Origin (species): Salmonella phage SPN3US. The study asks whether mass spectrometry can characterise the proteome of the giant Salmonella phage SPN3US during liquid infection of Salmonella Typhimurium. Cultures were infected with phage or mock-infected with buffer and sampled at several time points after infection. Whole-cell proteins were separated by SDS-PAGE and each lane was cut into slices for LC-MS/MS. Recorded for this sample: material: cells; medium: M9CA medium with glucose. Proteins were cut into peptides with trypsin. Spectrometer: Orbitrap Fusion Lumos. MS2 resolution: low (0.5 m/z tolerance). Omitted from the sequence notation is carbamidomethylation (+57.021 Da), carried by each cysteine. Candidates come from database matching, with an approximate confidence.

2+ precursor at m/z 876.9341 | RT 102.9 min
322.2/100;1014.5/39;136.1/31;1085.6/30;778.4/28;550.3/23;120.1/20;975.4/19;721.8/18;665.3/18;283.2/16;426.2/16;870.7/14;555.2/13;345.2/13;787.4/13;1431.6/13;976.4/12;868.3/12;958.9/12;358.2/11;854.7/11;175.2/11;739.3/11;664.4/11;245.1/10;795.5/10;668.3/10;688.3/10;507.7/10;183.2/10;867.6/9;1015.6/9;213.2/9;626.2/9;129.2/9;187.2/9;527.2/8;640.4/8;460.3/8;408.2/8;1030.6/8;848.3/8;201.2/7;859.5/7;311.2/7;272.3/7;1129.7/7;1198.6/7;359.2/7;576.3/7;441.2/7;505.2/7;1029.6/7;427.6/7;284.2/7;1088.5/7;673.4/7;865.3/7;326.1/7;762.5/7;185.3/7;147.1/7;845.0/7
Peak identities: 120.1 -> immonium F, 175.2 -> y1, 283.2 -> a2, 311.2 -> b2, 322.2 -> y2, 408.2 -> b3-H2O, 426.2 -> b3, 507.7 -> y8++, 527.2 -> a4, 550.3 -> y4, 555.2 -> b4, 664.4 -> y11++, 665.3 -> y5, 668.3 -> b5, 739.3 -> b6, 778.4 -> y6, 795.5 -> y13++, 848.3 -> a7, 859.5 -> y7-H2O, 975.4 -> b8, 976.4 -> b8 M+1, 1014.5 -> y8, 1015.6 -> y8 M+1, 1085.6 -> y9, 1088.5 -> b9, 1198.6 -> y10, 1431.6 -> b12
Call: YFDELAHVLDLDFR
Match probability: 99%
Modified residues: none | Precursor mass error: +1.0 ppm | Intensity explained: 57% | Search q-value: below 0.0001